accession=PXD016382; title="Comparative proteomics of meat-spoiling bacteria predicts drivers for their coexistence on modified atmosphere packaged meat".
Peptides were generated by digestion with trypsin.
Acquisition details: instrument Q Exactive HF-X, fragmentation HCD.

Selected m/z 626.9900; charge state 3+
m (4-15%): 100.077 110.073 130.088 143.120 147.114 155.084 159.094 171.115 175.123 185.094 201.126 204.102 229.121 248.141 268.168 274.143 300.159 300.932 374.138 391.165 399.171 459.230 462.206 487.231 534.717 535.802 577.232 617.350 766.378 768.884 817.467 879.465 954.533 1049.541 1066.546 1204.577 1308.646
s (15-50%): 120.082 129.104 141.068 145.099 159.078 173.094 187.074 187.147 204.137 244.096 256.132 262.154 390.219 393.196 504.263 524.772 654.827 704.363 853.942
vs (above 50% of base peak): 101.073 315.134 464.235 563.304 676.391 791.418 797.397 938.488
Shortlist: {"ATIGEVGN[Ammonia-loss]AEHSLINWGK": "60%"}
Precursor neutral mass: 1877.948 Da
Annotated peaks:
* 110.073 = imm H
* 129.104 = y1-H2O
* 130.088 = y1-NH3
* 145.099 = a2
* 147.114 = y1
* 155.084 = b2-H2O
* 159.094 = imm W
* 173.094 = b2
* 204.137 = y2
* 268.168 = b3-H2O
* 300.159 = internal-IGE
* 390.219 = y3
* 487.231 = y4-NH3
* 504.263 = y4
* 617.350 = y5
* 654.827 = y12++
* 704.363 = y13++
* 768.884 = y14++
* 797.397 = y15++
* 817.467 = y7
* 853.942 = y16++
* 954.533 = y8
* 1066.546 = y9-NH3
* 1308.646 = y12